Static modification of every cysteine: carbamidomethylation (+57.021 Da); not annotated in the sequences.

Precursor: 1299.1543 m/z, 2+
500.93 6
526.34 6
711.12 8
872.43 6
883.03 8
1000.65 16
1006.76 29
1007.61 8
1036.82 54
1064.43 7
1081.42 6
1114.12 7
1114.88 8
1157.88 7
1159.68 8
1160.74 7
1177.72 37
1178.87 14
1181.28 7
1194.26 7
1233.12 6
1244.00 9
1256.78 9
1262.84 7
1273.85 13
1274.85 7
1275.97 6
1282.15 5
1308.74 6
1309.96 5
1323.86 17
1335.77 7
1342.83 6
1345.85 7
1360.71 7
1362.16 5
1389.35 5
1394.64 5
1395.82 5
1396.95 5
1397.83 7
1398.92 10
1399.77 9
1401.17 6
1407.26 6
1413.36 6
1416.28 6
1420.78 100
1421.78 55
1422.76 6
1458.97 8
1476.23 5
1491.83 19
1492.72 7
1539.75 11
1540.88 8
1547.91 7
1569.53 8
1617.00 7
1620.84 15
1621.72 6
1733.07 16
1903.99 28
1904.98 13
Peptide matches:
  GVQAGLPAPSVEAPPPEQMQAAAQPR (prob. 90%)
Modified residues: none
Calculated mass: 2596.3068 Da
Precursor mass error: -4.9 ppm
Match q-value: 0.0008
Protein: RAP domain-containing protein (CHLRE_04g223150v5, A0A2K3DUD3)
Location: 969-994
Species: Chlamydomonas reinhardtii
Residues the ladder does not order: G1-L6, P7-A8, P9-V11, P15-E17, M19-R26
Peak annotations:
  872.43 y8
  1000.65 y9 +Q
  1323.86 y12 +PPE
  1420.78 y13 +P
  711.12 y13^2
  1491.83 y14 +A
  1620.84 y15 +E
  1903.99 y18 +PSV
  1036.82 y20^2 +PA
  526.34 b6
  1177.72 b13
  1159.68 b13-H2O
  1256.78 b14-H2O
  1178.87 b13 isotope
  1421.78 y13 isotope
  1492.72 y14 isotope
  1621.72 y15 isotope
  1904.98 y18 isotope

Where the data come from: The sample was prepared from Chlamydomonas reinhardtii. The sample: run type: fraction series; strain: UTEX 2337 (cell wall-less); material: whole cells; extract: nuclear extract (CelLytic PN kit); method: size exclusion fractionation (BioSep-SEC-s4000), Orbitrap Fusion; fraction: 34. enzyme=trypsin. Fragment masses are of low resolution, good to about 0.5 m/z.